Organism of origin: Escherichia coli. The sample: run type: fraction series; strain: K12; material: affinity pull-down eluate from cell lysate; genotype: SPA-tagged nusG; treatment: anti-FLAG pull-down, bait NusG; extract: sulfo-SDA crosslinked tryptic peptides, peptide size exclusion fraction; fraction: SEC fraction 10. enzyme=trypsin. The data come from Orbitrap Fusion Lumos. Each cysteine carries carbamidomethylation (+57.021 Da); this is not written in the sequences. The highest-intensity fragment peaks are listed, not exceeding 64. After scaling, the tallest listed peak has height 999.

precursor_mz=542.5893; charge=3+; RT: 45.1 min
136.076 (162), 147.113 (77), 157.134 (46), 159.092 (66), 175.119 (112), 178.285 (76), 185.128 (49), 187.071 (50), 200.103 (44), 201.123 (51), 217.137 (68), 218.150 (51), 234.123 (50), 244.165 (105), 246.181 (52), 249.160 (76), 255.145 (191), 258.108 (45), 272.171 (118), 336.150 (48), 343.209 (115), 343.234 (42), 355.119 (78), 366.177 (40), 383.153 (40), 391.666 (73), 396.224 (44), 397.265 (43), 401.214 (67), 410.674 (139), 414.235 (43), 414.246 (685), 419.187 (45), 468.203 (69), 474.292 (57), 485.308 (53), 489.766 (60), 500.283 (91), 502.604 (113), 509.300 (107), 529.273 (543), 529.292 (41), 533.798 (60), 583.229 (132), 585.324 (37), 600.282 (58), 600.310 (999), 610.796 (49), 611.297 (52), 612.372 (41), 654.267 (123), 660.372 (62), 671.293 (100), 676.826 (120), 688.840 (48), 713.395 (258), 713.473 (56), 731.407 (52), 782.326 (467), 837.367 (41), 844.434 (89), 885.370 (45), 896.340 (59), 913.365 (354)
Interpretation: GCHLDAQMIADAAPR, near certain
Precursor error: +0.7 ppm
Explained intensity: 65%
Bonds covered: 12 of 14
Organism: Escherichia coli
Measured neutral mass: 1624.746 Da
Fragment annotation:
ion	m/z
y6	600.310
y4	414.246
y5	529.273
b7	782.326
b8	913.365
y7	713.395
y2-NH3	255.145
b5	583.229
b6	654.267
y2	272.171
y3	343.209
y1	175.119
y8	844.434
b3	355.119
b7++	391.666
b4	468.203
b8-NH3	896.340
internal-DA	187.071
internal-IA	185.128
internal-IA-CO	157.134
internal-ADA	258.108
a8	885.370
internal-AQ	200.103
b7-NH3++	383.153
internal-HLD	366.177